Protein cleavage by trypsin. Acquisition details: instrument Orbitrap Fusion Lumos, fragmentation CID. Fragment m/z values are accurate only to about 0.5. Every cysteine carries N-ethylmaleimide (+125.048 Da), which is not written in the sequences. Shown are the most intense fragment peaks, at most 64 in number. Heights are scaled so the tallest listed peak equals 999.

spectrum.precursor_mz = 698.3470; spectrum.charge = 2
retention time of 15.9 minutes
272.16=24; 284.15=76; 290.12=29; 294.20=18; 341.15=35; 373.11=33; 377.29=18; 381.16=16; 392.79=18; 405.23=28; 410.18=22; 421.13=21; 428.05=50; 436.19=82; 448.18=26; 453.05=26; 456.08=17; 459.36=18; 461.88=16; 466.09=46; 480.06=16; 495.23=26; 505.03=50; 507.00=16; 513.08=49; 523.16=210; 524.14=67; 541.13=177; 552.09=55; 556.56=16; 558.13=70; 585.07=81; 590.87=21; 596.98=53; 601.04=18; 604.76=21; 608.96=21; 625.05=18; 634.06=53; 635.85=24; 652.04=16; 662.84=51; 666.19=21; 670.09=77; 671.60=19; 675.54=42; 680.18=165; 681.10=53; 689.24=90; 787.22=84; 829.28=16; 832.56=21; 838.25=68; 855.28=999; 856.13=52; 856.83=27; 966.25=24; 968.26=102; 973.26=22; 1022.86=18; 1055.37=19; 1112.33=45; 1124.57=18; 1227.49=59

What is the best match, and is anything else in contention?
- PADGSLPAEGQTPR, probability 0.99

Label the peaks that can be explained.
855.28: y8, 523.16: b6-H2O, 541.13: b6, 968.26: y9, 689.24: precursor-H2O^2, 284.15: b3, 558.13: y5, 1227.49: y12, 856.13: y8 M+1, 428.05: b5, 513.08: a6, 341.15: b4, 373.11: y3, 272.16: y2, 410.18: b5-H2O

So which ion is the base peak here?
The ion y8 gives the peak at m/z 855.28; it corresponds to the last 8 residues (PAEGQTPR), charge 1+.